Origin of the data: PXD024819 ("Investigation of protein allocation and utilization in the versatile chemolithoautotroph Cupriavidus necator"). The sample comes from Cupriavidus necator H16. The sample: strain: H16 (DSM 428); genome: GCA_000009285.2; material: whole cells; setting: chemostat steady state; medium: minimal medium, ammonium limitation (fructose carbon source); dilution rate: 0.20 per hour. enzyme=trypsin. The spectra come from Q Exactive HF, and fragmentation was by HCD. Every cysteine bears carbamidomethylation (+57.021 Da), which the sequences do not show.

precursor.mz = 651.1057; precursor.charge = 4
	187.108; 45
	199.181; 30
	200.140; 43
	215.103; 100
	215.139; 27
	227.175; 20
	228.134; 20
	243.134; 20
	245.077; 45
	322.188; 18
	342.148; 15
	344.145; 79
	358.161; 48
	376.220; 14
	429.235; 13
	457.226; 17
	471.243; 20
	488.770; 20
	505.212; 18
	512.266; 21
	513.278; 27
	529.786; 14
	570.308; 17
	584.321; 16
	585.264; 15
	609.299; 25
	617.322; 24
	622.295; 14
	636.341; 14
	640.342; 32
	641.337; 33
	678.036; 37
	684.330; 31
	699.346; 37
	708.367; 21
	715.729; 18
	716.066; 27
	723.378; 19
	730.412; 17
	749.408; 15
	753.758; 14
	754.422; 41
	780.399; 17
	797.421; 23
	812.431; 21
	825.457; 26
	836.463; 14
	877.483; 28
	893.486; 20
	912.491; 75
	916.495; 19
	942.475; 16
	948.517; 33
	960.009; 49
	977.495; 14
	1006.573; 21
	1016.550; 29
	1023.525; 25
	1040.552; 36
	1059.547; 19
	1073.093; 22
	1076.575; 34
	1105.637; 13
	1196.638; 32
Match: VDEILLSGGHASLLGVQSAIQHQTK (very strong, 99%)
Formula: C113H189N33O37 | Calculated mass: 2600.3922 Da | Precursor error: +0.6 ppm | Matched intensity: 65% | Cleavages seen: 14 of 24 | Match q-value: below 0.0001 | Protein: Type IV pilus assembly protein PilM (pilM, A0AAE6DI99) | Position in protein: 295-319 | Residues whose order the peaks leave open: V1-D2, G8-L14, G15-V16, Q23-K25
Fragment annotation: a2 187.108 | IL-CO internal 199.181 | VQ-CO internal 200.140 | b2 215.103 | EI-CO internal 215.139 | IL internal 227.175 | VQ internal 228.134 | EI internal 243.134 | DE internal 245.077 | b3 344.145 | DEI internal 358.161 | y3 376.220 | a4 429.235 | b4 457.226 | DEIL internal 471.243 | y9-NH3^2 512.266 | y4 513.278 | b5 570.308 | y19^3 640.342 | y5 641.337 | y20^3 678.036 | y21^3 715.729 | y21^3 isotope 716.066 | y6 754.422 | y7 825.457 | b17-H2O^2 836.463 | y8 912.491 | y18^2 916.495 | y19^2 960.009 | y20^2 1016.550 | y9-NH3 1023.525 | y9 1040.552 | y21^2 1073.093 | y11 1196.638